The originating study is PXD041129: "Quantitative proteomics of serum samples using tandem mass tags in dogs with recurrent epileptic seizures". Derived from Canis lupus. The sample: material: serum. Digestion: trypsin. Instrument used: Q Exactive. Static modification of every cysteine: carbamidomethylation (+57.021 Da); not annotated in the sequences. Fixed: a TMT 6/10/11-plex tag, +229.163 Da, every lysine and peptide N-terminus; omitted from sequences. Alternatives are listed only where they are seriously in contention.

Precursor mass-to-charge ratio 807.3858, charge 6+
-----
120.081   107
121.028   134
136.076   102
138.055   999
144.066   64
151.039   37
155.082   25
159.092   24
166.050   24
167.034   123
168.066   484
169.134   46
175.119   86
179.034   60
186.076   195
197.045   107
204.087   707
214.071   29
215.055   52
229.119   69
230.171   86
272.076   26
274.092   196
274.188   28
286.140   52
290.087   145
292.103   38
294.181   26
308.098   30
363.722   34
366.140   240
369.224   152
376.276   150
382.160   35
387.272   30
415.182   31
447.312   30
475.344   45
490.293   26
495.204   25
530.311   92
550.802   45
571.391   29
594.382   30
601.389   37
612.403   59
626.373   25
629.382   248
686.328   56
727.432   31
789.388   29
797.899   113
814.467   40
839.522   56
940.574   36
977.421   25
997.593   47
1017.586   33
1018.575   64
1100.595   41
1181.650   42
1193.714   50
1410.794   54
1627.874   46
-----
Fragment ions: no assignments
Best match: no confident match